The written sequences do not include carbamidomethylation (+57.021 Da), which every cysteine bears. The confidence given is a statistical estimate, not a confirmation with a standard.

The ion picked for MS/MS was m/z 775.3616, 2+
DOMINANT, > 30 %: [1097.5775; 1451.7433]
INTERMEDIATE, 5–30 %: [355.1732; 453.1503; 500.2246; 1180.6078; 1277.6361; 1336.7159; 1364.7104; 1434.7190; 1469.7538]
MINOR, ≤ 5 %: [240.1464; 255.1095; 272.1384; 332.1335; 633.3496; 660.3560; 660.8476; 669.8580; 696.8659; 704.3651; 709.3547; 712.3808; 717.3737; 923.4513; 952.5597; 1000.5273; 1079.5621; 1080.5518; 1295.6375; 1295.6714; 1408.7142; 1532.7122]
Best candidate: DRT[Phospho]PPHLLYSDR
Confidence in the match: 90%
Mods: phosphorylation on T3
Chemical formula: C64H101N20O23P
Bond coverage: 3 of 11
Protein: Putative RNA-binding protein 15B (RBM15B, Q8NDT2)
Species: Homo sapiens
Precursor neutral mass: 1548.709 Da
What each peak is:
255.1095 → b2-NH3
272.1384 → b2
355.1732 → b3-H3PO4
453.1503 → b3
1000.5273 → y8
1079.5621 → y9-H2O
1080.5518 → y9-NH3
1097.5775 → y9
1180.6078 → y10-H3PO4
1277.6361 → b11-H3PO4
1336.7159 → y11-H3PO4

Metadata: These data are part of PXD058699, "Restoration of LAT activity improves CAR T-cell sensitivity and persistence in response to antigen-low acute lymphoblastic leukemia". The specimen is from Homo sapiens. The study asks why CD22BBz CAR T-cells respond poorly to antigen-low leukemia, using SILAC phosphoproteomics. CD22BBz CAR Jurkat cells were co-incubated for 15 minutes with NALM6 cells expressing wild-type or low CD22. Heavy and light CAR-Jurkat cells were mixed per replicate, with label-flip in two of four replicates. Proteins were cut into peptides with trypsin. Run on Q Exactive HF-X. Fragments with a clear isotope pattern were recalculated as singly charged ions.